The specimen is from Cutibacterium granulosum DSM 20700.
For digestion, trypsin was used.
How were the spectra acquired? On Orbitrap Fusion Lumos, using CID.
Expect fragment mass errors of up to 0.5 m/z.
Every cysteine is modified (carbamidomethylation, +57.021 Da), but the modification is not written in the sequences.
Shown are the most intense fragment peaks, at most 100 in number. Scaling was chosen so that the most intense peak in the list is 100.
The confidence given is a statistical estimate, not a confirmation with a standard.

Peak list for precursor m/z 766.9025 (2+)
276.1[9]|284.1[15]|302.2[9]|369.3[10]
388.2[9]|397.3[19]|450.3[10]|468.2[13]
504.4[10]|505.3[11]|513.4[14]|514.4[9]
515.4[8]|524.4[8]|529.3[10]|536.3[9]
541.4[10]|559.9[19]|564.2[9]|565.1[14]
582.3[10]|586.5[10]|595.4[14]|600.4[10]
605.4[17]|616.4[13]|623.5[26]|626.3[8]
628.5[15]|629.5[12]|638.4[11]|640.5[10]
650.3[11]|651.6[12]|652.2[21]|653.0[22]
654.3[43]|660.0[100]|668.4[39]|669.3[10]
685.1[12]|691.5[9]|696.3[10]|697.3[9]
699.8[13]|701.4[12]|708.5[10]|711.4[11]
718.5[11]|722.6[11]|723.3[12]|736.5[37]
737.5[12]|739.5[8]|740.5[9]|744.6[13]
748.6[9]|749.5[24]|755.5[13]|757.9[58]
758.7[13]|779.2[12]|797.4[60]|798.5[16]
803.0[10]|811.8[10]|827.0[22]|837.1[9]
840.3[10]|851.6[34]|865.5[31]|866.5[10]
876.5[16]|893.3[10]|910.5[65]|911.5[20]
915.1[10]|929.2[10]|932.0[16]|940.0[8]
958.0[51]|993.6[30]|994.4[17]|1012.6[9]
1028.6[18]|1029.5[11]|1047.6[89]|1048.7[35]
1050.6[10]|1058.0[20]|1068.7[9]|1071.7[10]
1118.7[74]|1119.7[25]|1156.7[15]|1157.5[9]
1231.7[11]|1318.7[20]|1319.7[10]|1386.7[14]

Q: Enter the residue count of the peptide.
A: 13 residues in total.

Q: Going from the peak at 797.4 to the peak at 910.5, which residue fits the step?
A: A gap of 113.1 fits leucine or isoleucine (L/I), residue mass 113.1.

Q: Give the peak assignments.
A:
276.1 → y2 +EK
505.3 → y4 +QT
668.4 → y5 +Y
797.4 → y6 +E
910.5 → y7 +I
1047.6 → y8 +H
524.4 → y8 2+
1118.7 → y9 +A
559.9 → y9 2+
1231.7 → y10 +I
616.4 → y10 2+
1318.7 → y11 +S
660.0 → y11 2+
302.2 → b3 +TIS
623.5 → b6 +IAH
736.5 → b7 +I
865.5 → b8 +E
1028.6 → b9 +Y
1156.7 → b10 +Q
1386.7 → b12 +TE
284.1 → b3-H2O
397.3 → b4-H2O
605.4 → b6-H2O
718.5 → b7-H2O
757.9 → parent-H2O 2+
669.3 → y5 iso1
737.5 → b7 iso1
798.5 → y6 iso1
866.5 → b8 iso1
911.5 → y7 iso1
1048.7 → y8 iso1
1119.7 → y9 iso1
1157.5 → b10 iso1
1319.7 → y11 iso1

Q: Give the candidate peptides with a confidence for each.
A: TISIAHIEYQTEK
Posterior probability: 0.99

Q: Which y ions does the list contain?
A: y2, y4, y5, y6, y7, y8, y9, y10 and y11.